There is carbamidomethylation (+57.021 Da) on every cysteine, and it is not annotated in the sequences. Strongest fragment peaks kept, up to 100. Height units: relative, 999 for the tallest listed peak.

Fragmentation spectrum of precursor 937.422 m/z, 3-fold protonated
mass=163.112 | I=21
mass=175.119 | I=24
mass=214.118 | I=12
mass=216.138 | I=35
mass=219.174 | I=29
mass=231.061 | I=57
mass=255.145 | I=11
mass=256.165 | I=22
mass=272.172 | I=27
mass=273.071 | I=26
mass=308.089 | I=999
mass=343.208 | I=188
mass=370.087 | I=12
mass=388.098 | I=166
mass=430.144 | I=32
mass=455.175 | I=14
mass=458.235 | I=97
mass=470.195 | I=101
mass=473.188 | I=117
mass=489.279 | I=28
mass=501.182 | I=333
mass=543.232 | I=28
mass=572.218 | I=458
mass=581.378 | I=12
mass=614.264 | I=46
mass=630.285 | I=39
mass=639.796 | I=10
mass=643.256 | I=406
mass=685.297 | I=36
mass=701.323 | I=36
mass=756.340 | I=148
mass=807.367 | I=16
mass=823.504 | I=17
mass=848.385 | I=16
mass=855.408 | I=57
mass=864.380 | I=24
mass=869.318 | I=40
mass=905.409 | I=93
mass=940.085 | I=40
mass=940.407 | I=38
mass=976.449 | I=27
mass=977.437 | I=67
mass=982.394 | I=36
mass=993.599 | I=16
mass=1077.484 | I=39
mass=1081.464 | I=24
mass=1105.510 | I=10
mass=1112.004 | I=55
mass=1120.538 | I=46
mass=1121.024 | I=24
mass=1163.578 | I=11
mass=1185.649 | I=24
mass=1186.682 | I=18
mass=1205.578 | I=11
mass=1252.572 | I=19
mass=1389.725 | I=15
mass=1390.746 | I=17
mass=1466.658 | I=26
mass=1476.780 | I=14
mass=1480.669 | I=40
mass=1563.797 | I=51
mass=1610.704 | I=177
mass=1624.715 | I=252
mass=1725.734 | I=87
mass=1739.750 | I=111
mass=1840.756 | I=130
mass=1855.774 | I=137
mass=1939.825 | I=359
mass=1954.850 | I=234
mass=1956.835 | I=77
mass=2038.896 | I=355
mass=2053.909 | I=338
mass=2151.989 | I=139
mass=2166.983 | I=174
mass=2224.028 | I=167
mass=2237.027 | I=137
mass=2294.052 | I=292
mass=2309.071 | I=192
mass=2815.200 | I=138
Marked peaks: none made
ID: not identified

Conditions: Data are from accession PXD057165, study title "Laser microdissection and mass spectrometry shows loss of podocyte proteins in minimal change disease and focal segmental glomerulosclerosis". Organism: Homo sapiens. Experimental condition: material: kidney glomeruli (laser-microdissected, FFPE biopsy); clinical group: primary focal segmental glomerulosclerosis. Digestion: trypsin. The mass spectrometer was Q Exactive.